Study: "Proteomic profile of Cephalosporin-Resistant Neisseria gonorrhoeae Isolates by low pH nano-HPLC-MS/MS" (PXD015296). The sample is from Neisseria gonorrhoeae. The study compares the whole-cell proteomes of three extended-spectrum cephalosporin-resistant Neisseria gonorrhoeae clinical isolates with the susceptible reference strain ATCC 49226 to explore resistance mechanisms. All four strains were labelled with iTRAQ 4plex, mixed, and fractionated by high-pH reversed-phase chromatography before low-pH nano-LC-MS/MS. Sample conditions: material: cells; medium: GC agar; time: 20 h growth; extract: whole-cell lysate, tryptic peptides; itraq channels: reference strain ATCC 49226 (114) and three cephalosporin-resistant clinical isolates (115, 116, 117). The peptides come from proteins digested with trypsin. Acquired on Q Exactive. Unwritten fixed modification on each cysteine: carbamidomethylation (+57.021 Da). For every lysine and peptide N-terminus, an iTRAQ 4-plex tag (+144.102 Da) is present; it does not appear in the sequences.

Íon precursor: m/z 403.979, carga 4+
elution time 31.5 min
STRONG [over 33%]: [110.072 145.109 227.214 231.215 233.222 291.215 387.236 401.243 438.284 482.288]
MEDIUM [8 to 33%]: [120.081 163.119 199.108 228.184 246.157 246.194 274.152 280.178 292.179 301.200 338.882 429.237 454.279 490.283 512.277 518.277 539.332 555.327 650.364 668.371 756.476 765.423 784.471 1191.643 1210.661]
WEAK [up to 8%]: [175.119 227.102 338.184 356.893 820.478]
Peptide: FHM[Oxidation]KPETFK - secure
PTMs: oxidation on M3; Chemical formula: C67[13C]9H117N16[15N]3O17S; Calculated mass: 1611.8809 Da; Bond coverage: 7 of 8; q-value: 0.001
Assigned peaks:
- y1, 291.215
- y2, 438.284
- y3, 539.332
- y4, 668.371
- y5, 765.423
- b1, 292.179
- b2, 429.237
- y4-18, 650.364
- b3-64, 512.277
- b4-64, 784.471
- a2, 401.243
- Imm-H, 110.072
- Imm-F, 120.081
- intact tag, 145.109